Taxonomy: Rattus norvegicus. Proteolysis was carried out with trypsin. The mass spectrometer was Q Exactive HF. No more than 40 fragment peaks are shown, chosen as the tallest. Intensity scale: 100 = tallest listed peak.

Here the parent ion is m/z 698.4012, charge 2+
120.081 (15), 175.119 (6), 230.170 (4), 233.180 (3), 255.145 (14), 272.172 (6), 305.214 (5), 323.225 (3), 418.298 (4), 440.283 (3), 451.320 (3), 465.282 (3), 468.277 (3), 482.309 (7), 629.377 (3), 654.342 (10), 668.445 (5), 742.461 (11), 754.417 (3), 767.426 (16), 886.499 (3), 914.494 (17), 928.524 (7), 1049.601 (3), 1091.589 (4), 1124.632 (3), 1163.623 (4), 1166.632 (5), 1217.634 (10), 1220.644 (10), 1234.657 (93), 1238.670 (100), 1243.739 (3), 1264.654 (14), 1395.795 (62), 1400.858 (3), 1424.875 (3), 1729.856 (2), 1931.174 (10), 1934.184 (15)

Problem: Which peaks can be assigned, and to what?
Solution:
175.12: y1 +R
272.17: y2 +P
482.31: y4 +PL
629.38: y5 +F
742.46: y6 +L
928.52: y8 +GE
468.28: b1 +[TMTpro]-Y
654.34: b3 +GE
767.43: b4 +L
914.49: b5 +F
1124.63: b7 +PL
255.15: y2-NH3
465.28: y4-NH3
440.28: a1
886.50: a5
1395.80: precursor
120.08: F immonium
305.21: whole tag

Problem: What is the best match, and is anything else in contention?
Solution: [TMTpro]-YGELFPLPR [0.99]

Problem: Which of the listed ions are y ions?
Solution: y1, y2, y4, y5, y6 and y8.